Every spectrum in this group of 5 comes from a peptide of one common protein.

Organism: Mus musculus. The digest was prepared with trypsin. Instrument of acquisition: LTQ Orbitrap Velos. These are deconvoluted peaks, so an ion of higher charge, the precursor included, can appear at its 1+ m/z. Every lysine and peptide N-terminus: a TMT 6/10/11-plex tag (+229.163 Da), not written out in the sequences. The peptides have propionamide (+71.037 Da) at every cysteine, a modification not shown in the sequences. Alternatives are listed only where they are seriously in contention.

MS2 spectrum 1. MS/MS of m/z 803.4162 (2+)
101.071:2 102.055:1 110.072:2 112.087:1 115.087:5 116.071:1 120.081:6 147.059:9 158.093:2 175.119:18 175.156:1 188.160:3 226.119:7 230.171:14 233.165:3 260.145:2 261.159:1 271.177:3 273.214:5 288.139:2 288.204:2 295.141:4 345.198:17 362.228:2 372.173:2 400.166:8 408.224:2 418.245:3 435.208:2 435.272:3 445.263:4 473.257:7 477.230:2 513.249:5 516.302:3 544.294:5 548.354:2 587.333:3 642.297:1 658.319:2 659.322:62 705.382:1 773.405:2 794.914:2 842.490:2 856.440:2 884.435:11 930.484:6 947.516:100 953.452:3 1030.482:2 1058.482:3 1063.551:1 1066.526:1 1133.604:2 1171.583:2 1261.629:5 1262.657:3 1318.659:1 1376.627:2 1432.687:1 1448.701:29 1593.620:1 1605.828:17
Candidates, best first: {"DQADPQCLFLR": "99%"}
Peak annotations:
ion	m/z
imm(Q)	101.071
imm(R-NH3)	112.087
imm(F)	120.081
y1-NH3	158.093
y1	175.119
int(PQ)	226.119
cleaved tag	230.171
int(LF-CO)	233.165
int(CL-CO)	260.145
int(LF)	261.159
y2-NH3	271.177
int(CL)	288.139
y2	288.204
b1	345.198
int(PQC)	400.166
y3-NH3	418.245
int(CLF)	435.208
y3	435.272
a2	445.263
b2	473.257
int(PQCL)	513.249
a3	516.302
b3	544.294
y4	548.354
b4-NH3	642.297
b4	659.322
y5-NH3	705.382
int(PQCLFL)	773.405
a6	856.440
b6	884.435
y7-NH3	930.484
y7	947.516
a7	1030.482
b7	1058.482
y10	1261.629
precursor	1605.828

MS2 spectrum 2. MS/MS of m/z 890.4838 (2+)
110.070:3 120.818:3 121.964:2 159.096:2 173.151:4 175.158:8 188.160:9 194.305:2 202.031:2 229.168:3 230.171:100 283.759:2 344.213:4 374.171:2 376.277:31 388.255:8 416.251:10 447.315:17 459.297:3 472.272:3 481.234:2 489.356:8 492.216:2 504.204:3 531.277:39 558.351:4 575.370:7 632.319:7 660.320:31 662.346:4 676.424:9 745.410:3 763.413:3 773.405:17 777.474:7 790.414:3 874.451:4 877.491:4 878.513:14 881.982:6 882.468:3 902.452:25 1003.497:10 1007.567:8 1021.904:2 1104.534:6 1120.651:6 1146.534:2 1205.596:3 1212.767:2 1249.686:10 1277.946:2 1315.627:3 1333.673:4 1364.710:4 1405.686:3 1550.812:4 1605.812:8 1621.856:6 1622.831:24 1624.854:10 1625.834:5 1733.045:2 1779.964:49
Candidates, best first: {"WDELETTTQAK": "99%"}
Peak annotations:
ion	m/z
cleaved tag	230.171
y1	376.277
a1	388.255
b1	416.251
y2	447.315
b2	531.277
y3-NH3	558.351
y3	575.370
a3	632.319
b3	660.320
y4	676.424
a4	745.410
b4	773.405
y5	777.474
a5	874.451
y6	878.513
precursor-NH3++	881.982
b5	902.452
b6	1003.497
y7	1007.567
b7	1104.534
y8	1120.651
b8	1205.596
y9	1249.686
b9-H2O	1315.627
b9	1333.673
y10	1364.710
precursor	1779.964

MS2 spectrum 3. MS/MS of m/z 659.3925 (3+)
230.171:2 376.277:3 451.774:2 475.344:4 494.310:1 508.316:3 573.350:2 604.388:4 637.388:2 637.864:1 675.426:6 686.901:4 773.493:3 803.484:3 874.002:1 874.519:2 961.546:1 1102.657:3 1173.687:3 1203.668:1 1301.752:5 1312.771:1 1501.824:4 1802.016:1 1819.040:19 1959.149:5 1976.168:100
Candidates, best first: {"AKDELSAQAEVK": "99%"}
Peak annotations:
ion	m/z
cleaved tag	230.171
y1	376.277
b4++	451.774
y2	475.344
b5++	508.316
y3	604.388
y4	675.426
b9++	686.901
b3	773.493
y5	803.484
y6	874.519
y7	961.546
b6	1102.657
b7	1173.687
y9	1203.668
b8	1301.752
b10	1501.824
precursor	1976.168

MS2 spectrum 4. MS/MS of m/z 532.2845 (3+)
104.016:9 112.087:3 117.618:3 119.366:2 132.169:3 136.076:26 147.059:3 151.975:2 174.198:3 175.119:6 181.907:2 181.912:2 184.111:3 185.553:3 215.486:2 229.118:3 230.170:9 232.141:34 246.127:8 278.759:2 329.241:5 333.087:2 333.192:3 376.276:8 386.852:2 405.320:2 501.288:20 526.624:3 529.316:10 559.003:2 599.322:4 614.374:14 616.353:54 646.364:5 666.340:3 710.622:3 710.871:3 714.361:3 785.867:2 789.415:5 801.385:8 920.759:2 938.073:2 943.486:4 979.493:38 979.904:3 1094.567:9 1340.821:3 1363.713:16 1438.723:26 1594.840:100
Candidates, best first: {"VGDLYSDLRDGR": "99%"}
Peak annotations:
ion	m/z
imm(R-NH3)	112.087
imm(Y)	136.076
y1	175.119
int(DL)	229.118
cleaved tag	230.170
y2	232.141
b1	329.241
b3	501.288
y5-NH3	599.322
b4	614.374
y5	616.353
b11++	710.871
y6-NH3	714.361
y7-NH3	801.385
b7	979.493
y9	1094.567
b10	1363.713
precursor	1594.840

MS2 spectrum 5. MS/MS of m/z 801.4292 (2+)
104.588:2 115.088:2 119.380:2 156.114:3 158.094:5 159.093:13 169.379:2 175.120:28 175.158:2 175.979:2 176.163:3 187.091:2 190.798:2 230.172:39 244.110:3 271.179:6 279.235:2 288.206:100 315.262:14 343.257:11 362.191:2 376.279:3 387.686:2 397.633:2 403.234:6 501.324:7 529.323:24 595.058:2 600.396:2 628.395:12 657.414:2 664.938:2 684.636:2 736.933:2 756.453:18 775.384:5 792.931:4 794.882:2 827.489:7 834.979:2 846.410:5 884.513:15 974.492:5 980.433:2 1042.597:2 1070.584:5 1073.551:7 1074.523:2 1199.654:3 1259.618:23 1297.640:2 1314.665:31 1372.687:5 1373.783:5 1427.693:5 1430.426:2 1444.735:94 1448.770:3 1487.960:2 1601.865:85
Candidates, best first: {"LGEVQAGWEDLR": "99%"}
Peak annotations:
ion	m/z
y1-NH3	158.094
imm(W)	159.093
y1	175.120
cleaved tag	230.172
int(GW)	244.110
y2-NH3	271.179
y2	288.206
a1	315.262
b1	343.257
y3	403.234
a3	501.324
b3	529.323
a4	600.396
b4	628.395
b5	756.453
y6	775.384
precursor-NH3++	792.931
b6	827.489
y7	846.410
b7	884.513
a8	1042.597
b8	1070.584
y9	1073.551
y11	1259.618
b10-NH3	1297.640
b10	1314.665
precursor	1601.865

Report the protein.
Spectrin beta chain (Sptbn2, Q68FG2).